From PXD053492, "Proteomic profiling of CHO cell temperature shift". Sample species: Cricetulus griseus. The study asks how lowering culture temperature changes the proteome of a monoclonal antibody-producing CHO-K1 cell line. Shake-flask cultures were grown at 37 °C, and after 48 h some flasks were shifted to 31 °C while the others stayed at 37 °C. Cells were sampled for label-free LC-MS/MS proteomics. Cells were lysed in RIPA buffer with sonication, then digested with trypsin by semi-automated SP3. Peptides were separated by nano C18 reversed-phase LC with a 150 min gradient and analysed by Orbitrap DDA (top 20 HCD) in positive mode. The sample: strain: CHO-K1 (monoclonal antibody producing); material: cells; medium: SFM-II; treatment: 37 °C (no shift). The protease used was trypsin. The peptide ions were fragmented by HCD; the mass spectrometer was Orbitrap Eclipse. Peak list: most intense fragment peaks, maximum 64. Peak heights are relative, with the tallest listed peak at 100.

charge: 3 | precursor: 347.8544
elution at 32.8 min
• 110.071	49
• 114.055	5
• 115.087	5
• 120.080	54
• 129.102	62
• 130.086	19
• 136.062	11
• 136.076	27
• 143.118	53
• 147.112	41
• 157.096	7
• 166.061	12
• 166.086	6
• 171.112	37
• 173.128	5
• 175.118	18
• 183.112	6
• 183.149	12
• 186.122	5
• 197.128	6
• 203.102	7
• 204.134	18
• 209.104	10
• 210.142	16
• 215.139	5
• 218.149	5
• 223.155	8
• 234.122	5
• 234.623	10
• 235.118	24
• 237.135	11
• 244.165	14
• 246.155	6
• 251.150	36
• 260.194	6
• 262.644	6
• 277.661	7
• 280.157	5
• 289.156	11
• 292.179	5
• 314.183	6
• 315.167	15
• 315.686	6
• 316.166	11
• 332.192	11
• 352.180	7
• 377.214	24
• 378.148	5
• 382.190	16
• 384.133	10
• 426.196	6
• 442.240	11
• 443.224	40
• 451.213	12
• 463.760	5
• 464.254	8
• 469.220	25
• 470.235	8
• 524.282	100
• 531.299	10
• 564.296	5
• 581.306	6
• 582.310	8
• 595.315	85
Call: LHMSLQQGK
Match confidence: 0.99
Modifications: none | Cleavages seen: 7 of 8 | Order not shown by the fragments: L1-H2
Annotation:
129.102: y1-H2O
110.071: imm. H
147.112: y1
443.224: y4-NH3
251.150: b2
469.220: b4
235.118: b4++
130.086: y1-NH3
204.134: y2
382.190: b3
315.167: y3-NH3
451.213: b4-H2O
442.240: y4-H2O
332.192: y3
223.155: a2
582.310: b5
314.183: y3-H2O
564.296: b5-H2O
186.122: y2-H2O